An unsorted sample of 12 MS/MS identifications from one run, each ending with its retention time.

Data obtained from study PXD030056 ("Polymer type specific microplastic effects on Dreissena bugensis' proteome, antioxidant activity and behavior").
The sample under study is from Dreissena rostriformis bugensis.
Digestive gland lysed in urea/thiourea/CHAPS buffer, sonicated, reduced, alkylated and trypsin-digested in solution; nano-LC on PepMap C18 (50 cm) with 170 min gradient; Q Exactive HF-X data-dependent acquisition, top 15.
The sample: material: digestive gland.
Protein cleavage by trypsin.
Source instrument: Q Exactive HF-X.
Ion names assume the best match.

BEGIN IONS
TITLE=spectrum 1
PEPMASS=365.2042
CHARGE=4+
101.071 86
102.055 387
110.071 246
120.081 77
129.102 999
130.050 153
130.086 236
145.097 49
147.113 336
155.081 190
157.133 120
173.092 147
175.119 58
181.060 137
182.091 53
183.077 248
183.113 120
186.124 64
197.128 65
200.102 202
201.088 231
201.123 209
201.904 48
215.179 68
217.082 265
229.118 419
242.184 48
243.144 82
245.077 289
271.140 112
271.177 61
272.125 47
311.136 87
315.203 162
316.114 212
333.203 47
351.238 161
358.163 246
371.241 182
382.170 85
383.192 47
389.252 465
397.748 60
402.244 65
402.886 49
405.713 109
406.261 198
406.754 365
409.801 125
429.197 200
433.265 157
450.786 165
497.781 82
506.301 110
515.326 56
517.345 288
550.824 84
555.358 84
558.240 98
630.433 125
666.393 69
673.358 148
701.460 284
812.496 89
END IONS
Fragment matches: {"147.113": "y1 +K", "389.252": "y4 +GGK", "517.345": "y5 +K", "630.433": "y6 +L", "701.460": "y7 +A", "351.238": "y7++", "450.786": "y9++ +AQ", "550.824": "y11++ +AE", "229.118": "b2 +LD", "358.163": "b3 +E", "429.197": "b4 +A", "558.240": "b5 +E", "129.102": "y1-H2O", "130.086": "y1-NH3", "315.203": "y3-NH3", "371.241": "y4-H2O", "812.496": "y8-NH3", "406.754": "y8-NH3++", "506.301": "y10-H2O++", "201.123": "a2", "243.144": "int. KGG", "271.140": "int. AQA", "272.125": "int. AEA", "316.114": "int. DEA", "101.071": "imm(Q)", "102.055": "imm(E)"}
Candidates, best first: {"LDEAEAQALKGGKK": "99%"}
Retention time: 23.7 min

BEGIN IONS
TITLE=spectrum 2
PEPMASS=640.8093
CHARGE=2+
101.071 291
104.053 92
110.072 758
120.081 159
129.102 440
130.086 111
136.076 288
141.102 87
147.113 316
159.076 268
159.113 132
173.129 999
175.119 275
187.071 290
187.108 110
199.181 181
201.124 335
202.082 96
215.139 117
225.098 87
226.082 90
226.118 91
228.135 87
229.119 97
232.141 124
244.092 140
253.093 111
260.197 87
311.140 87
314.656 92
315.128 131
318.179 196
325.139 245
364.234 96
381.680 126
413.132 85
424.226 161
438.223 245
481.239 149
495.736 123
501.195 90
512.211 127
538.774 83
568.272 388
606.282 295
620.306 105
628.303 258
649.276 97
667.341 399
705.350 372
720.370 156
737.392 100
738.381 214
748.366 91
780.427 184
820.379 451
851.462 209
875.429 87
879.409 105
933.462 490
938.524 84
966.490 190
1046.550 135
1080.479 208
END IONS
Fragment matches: {"147.113": "y1 +K", "260.197": "y2 +I", "620.306": "y5 +NDM", "748.366": "y6 +Q", "879.409": "y7 +M", "1080.479": "y9 +SN", "201.124": "b2 +SI", "129.102": "y1-H2O", "130.086": "y1-NH3", "173.129": "a2", "101.071": "imm(Q)", "104.053": "imm(M)"}
Candidates, best first: {"SISNMQNDMIK": "90%"}
Retention time: 66.9 min

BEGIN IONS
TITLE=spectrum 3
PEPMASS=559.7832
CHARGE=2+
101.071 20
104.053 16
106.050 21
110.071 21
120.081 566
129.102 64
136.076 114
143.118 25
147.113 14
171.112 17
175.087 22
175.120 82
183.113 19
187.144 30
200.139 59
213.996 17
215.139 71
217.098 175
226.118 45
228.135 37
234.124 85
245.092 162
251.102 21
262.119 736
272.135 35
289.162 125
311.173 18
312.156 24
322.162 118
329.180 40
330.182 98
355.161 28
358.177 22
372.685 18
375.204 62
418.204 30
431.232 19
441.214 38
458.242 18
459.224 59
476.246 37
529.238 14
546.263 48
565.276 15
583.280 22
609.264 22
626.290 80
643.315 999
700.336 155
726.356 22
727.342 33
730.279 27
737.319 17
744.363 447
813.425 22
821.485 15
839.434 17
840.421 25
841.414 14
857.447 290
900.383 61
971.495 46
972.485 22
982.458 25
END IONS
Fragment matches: {"175.120": "y1 +R", "289.162": "y2 +N", "418.204": "y3 +E", "546.263": "y4 +Q", "643.315": "y5 +P", "322.162": "y5++", "744.363": "y6 +T", "372.685": "y6++", "857.447": "y7 +I", "971.495": "y8 +N", "262.119": "b2 +FN", "375.204": "b3 +I", "476.246": "b4 +T", "272.135": "y2-NH3", "529.238": "y4-NH3", "626.290": "y5-NH3", "726.356": "y6-H2O", "727.342": "y6-NH3", "839.434": "y7-H2O", "840.421": "y7-NH3", "245.092": "b2-NH3", "358.177": "b3-NH3", "458.242": "b4-H2O", "459.224": "b4-NH3", "234.124": "a2", "187.144": "int. IT-CO", "200.139": "int. NI-CO", "215.139": "int. IT", "226.118": "int. PQ", "228.135": "int. NI", "311.173": "int. NIT-H2O", "329.180": "int. NIT", "355.161": "int. PQE", "101.071": "imm(Q)", "120.081": "imm(F)"}
Candidates, best first: {"FNITPQENR": "99%"}
Retention time: 59.2 min

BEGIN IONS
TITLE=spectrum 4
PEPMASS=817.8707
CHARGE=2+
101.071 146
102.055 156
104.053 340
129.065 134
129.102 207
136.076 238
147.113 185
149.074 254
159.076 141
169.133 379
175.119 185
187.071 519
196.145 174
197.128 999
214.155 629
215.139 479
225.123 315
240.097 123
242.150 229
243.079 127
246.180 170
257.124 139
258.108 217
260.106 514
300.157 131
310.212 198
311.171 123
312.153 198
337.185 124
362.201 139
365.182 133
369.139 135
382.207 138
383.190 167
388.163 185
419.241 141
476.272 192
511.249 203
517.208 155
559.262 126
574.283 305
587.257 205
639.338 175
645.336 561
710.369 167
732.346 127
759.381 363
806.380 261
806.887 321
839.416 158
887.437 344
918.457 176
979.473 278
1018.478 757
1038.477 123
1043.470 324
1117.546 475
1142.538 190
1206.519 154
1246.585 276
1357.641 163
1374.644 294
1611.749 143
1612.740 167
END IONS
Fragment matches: {"147.113": "y1 +K", "246.180": "y2 +V", "476.272": "y4 +TE", "639.338": "y5 +Y", "710.369": "y6 +A", "839.416": "y7 +E", "1043.470": "y9 +GM(ox)", "1206.519": "y10 +Y", "300.157": "b3 +ELG", "129.102": "y1-H2O", "979.473": "y9-CH4SO", "1142.538": "y10-CH4SO", "225.123": "b2-H2O", "102.055": "a1", "215.139": "a2", "104.053": "imm(M)", "136.076": "imm(Y)"}
Candidates, best first: {"ELGEYGM(ox)EAYTEVK": "90%"}
Retention time: 78.0 min

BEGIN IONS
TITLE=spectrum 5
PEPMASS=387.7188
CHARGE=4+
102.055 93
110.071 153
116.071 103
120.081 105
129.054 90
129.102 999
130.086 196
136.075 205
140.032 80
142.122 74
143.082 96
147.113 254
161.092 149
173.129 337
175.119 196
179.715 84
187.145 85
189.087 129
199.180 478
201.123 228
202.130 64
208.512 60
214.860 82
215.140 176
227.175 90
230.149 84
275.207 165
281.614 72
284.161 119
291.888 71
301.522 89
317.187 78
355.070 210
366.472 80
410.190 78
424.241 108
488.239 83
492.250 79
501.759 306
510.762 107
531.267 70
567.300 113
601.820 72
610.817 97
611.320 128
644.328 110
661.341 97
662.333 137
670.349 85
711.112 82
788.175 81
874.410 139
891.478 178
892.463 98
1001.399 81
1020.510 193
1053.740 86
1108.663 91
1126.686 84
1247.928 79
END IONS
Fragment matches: {"147.113": "y1 +K", "275.207": "y2 +K", "662.333": "y5 +EEE", "891.478": "y7 +TK", "1020.510": "y8 +E", "510.762": "y8++", "567.300": "y9++ +I", "610.817": "y10++ +S", "661.341": "y11++ +T", "227.175": "b2 +IL", "129.102": "y1-H2O", "130.086": "y1-NH3", "644.328": "y5-H2O", "501.759": "y8-H2O++", "601.820": "y10-H2O++", "199.180": "a2", "102.055": "imm(E)", "611.320": "y10++ 13C"}
Candidates, best first: {"ILTSIETKEEEKK": "99%"}
Retention time: 27.0 min

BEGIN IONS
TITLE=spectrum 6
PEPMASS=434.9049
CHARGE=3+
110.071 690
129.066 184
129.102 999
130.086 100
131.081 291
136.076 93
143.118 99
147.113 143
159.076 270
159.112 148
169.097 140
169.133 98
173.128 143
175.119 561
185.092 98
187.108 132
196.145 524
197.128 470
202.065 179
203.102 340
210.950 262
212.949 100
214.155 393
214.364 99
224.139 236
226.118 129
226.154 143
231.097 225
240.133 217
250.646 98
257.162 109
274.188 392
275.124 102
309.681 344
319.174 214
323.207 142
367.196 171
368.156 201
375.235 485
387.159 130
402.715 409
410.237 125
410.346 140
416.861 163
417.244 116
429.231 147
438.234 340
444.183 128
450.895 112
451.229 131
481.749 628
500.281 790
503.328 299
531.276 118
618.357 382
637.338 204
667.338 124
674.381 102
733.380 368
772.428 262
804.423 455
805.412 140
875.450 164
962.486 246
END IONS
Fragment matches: {"175.119": "y1 +R", "274.188": "y2 +V", "375.235": "y3 +T", "503.328": "y4 +K", "618.357": "y5 +D", "309.681": "y5++", "733.380": "y6 +D", "367.196": "y6++", "804.423": "y7 +A", "402.715": "y7++", "875.450": "y8 +A", "438.234": "y8++", "962.486": "y9 +S", "481.749": "y9++", "531.276": "y10++ +V", "257.162": "y2-NH3", "224.139": "b2-H2O", "323.207": "b3-H2O", "410.237": "b4-H2O", "667.338": "b7-H2O", "214.155": "a2", "429.231": "prec-NH3+++", "131.081": "int. SA-CO", "159.076": "int. SA", "159.112": "int. VS-CO", "169.097": "int. VS-H2O", "187.108": "int. VS"}
Candidates, best first: {"QIVSAADDKTVR": "99%"}
Retention time: 27.0 min

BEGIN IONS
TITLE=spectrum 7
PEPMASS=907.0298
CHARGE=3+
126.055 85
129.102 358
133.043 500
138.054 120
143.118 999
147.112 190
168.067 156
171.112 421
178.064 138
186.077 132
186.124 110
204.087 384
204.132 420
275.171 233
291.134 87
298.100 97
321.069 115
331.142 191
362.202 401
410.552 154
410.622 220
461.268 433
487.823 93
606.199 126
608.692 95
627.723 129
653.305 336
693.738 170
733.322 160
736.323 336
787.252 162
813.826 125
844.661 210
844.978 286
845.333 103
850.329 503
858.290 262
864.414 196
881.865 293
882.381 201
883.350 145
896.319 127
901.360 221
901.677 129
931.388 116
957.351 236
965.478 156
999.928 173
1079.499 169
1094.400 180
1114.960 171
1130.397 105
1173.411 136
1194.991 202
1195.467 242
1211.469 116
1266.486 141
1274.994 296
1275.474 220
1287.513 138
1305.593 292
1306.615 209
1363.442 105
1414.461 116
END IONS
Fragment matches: {"147.112": "y1 +K", "204.132": "y2 +G", "275.171": "y3 +A", "362.202": "y4 +S", "461.268": "y5 +V", "736.323": "y7 +C(cam)D", "864.414": "y8 +K", "965.478": "y9 +T", "1079.499": "y10 +N", "1305.593": "y12 +PE", "653.305": "y12++", "733.322": "y13++ +C(cam)", "881.865": "y15++ +HC(cam)", "931.388": "y16++ +V", "999.928": "y17++ +H", "1114.960": "y19++ +DD", "1194.991": "y20++ +C(cam)", "1274.994": "y21++ +C(cam)", "850.329": "y21+++", "883.350": "y22+++ +V", "171.112": "b2 +AV", "331.142": "b3 +C(cam)", "606.199": "b5 +C(cam)D", "858.290": "b7 +DH", "957.351": "b8 +V", "1094.400": "b9 +H", "627.723": "b10++ +C(cam)", "1414.461": "b11 +C(cam)", "129.102": "y1-H2O", "186.124": "y2-H2O", "1266.486": "y21-NH3++", "143.118": "a2", "901.360": "prec-NH3+++", "321.069": "int. C(cam)C(cam)", "133.043": "imm(C(cam))"}
Candidates, best first: {"AVC(cam)C(cam)DDHVHC(cam)C(cam)PENTKC(cam)DVSAGK": "99%"}
Retention time: 34.8 min

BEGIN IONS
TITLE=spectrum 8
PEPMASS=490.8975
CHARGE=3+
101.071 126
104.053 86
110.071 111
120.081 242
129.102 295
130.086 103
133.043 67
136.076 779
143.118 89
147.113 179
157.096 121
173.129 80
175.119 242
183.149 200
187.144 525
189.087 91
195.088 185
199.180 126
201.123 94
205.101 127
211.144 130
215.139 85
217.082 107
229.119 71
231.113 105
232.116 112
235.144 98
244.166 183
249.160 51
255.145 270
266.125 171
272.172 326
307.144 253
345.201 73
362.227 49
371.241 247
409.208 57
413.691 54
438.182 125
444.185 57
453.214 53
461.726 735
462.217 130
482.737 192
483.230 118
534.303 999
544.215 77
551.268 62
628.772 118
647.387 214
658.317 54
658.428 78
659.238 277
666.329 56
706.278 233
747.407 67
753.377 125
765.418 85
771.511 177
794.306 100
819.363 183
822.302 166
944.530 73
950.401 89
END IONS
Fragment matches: {"147.113": "y1 +K", "307.144": "y2 +C(cam)", "438.182": "y3 +M", "551.268": "y4 +I", "628.772": "y10++", "215.139": "b2 +TL", "658.317": "b6", "129.102": "y1-H2O", "130.086": "y1-NH3", "187.144": "a2", "244.166": "a3", "104.053": "imm(M)", "120.081": "imm(F)", "133.043": "imm(C(cam))"}
Candidates, best first: {"TLGRDDFDIMC(cam)K": "99%"}
Retention time: 80.3 min

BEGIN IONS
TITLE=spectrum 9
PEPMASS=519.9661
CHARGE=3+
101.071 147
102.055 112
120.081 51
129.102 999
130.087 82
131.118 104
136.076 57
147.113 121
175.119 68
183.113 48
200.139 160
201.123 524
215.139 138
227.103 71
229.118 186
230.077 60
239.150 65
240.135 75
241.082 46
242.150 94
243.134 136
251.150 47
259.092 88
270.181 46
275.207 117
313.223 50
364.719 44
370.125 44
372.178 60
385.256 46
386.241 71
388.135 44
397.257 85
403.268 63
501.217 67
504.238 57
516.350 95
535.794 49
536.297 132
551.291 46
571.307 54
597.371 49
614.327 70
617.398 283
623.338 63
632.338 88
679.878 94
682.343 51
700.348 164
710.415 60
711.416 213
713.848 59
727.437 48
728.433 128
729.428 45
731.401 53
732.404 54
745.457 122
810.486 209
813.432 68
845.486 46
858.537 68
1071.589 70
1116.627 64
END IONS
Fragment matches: {"147.113": "y1 +K", "275.207": "y2 +K", "403.268": "y3 +Q", "516.350": "y4 +L", "617.398": "y5 +T", "745.457": "y6 +Q", "858.537": "y7 +L", "1116.627": "y9 +EE", "623.338": "y10++ +E", "679.878": "y11++ +I", "200.139": "b2 +AK", "313.223": "b3 +I", "571.307": "b5 +EE", "700.348": "b6 +E", "813.432": "b7 +L", "129.102": "y1-H2O", "130.087": "y1-NH3", "385.256": "y3-H2O", "386.241": "y3-NH3", "728.433": "y6-NH3", "364.719": "y6-NH3++", "614.327": "y10-H2O++", "183.113": "b2-NH3", "682.343": "b6-H2O", "370.125": "int. EEE-H2O", "372.178": "int. IEE", "388.135": "int. EEE", "501.217": "int. IEEE", "101.071": "imm(Q)", "102.055": "imm(E)"}
Candidates, best first: {"AKIEEELQTLQKK": "99%"}
Probable second peptide in the scan: DIVNTVHIK, 2+, precursor 519.80. Ions: b2 229.118, y3 397.257, y5 597.371, y6 711.416, y7 810.486
Retention time: 60.3 min

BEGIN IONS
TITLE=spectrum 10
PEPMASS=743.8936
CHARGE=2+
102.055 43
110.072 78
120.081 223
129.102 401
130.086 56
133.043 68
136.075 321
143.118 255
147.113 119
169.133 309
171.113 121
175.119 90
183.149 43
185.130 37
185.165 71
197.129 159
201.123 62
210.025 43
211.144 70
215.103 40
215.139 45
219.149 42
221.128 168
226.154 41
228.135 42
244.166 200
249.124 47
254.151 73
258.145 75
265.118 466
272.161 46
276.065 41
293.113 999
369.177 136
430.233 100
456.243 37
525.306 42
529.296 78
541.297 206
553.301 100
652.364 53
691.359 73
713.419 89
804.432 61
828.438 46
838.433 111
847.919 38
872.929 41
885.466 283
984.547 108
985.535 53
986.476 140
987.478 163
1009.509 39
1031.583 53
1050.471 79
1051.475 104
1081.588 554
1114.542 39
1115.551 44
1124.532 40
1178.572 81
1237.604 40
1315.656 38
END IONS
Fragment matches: {"147.113": "y1 +K", "244.166": "y2 +P", "430.233": "y4 +GE", "529.296": "y5 +V", "713.419": "y7 +AL", "828.438": "y8 +D", "885.466": "y9 +G", "1081.588": "y11 +PV", "541.297": "y11++", "293.113": "b2 +YE", "129.102": "y1-H2O", "130.086": "y1-NH3", "226.154": "y2-H2O", "265.118": "a2", "169.133": "int. PV-CO", "183.149": "int. IP-CO", "185.130": "int. AL", "197.129": "int. PV", "211.144": "int. IP", "254.151": "int. PVG", "369.177": "int. PVGD", "553.301": "int. PVGDAL", "102.055": "imm(E)", "136.075": "imm(Y)"}
Candidates, best first: {"YEIPVGDALVGEPK": "99%"}
Retention time: 102.9 min

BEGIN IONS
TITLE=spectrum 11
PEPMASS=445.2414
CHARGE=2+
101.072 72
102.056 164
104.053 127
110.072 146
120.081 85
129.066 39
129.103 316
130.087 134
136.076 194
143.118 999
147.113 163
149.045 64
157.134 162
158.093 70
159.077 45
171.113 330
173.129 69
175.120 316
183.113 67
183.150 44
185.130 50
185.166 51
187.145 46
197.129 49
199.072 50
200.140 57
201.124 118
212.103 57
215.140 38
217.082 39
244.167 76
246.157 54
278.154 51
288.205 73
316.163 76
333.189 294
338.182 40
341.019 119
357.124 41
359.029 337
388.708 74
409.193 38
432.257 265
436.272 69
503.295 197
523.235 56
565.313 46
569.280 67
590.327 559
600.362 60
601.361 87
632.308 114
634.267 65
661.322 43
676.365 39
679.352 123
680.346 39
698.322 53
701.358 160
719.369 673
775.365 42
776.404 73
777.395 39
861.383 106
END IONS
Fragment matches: {"175.120": "y1 +R", "246.157": "y2 +A", "333.189": "y3 +S", "432.257": "y4 +V", "503.295": "y5 +A", "590.327": "y6 +S", "719.369": "y7 +E", "171.113": "b2 +GI", "158.093": "y1-NH3", "316.163": "y3-NH3", "701.358": "y7-H2O", "143.118": "a2", "159.077": "int. SA", "199.072": "int. ES-H2O", "217.082": "int. ES", "102.056": "imm(E)"}
Candidates, best first: {"GIESAVSAR": "99%"}
Retention time: 45.1 min

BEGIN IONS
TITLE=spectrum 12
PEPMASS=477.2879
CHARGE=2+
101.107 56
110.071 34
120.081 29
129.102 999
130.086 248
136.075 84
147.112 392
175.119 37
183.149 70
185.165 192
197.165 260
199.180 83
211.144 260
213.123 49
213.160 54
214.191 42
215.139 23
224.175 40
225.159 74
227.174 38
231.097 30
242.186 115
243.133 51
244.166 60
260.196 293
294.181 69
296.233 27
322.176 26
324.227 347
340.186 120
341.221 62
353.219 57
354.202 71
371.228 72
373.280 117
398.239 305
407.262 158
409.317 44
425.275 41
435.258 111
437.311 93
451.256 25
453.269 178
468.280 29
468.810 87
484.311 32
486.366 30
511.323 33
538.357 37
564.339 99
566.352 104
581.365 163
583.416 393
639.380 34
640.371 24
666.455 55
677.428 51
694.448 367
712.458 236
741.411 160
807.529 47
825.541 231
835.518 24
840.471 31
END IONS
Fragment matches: {"147.112": "y1 +K", "244.166": "y2 +P", "398.239": "y4 +PG", "511.323": "y5 +I", "640.371": "y6 +E", "741.411": "y7 +T", "213.160": "b2 +IV", "129.102": "y1-H2O", "130.086": "y1-NH3", "185.165": "a2", "468.280": "prec-H2O++", "101.107": "imm(K)"}
Candidates, best first: {"IVTEIPGPK": "99%"}
Retention time: 62.7 min